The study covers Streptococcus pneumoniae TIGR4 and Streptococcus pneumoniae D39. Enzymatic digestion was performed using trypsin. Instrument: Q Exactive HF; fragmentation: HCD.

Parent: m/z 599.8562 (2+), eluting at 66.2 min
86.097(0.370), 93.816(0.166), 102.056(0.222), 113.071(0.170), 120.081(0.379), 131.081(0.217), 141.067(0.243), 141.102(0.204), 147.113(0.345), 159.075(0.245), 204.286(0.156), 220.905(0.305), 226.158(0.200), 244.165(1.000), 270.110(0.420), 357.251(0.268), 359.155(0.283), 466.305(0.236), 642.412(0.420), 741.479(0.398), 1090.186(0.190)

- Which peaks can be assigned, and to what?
  147.113 y1, 244.165 y2, 357.251 y3, 642.412 y6, 741.479 y7, 159.075 b2, 359.155 b4, 141.067 b2-H2O, 270.110 b3-H2O, 131.081 a2, 86.097 imm L/I, 102.056 imm E

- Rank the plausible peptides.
  GTEAVVLTALPK (99%)

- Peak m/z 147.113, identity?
  That's y1 at m/z 147.113, in other words the last residue (K), charge 1+.

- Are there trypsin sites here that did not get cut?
  It has none.